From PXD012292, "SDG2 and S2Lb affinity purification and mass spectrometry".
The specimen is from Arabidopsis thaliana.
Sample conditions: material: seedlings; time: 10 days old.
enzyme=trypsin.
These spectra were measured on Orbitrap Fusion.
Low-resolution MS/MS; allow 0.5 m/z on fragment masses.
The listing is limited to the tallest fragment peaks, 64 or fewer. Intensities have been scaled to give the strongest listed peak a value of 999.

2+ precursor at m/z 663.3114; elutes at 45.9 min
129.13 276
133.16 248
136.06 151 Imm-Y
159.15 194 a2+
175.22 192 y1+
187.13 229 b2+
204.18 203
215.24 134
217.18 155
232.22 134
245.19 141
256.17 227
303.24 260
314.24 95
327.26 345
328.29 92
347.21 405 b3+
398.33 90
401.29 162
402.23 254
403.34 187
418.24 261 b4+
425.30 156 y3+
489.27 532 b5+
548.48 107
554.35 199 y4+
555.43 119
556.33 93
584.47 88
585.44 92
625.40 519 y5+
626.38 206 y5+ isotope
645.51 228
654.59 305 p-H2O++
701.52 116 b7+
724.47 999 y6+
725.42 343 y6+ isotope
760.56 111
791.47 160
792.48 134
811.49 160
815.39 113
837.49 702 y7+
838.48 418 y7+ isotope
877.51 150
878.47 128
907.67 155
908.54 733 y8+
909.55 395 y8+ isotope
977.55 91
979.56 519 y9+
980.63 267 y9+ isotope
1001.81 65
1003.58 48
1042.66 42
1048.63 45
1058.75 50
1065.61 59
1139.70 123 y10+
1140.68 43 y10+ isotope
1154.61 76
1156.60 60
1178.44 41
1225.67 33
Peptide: DAC[Carbamidomethyl]AAIVAESYR (confident)
Elemental formula: C55H88N16O20S; Calculated mass: 1324.6082 Da; Intensity explained: 60%; Bond coverage: 9 of 11; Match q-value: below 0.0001; Observed mass: 1324.608 Da; Residues whose order the peaks leave open: D1-A2, S10-Y11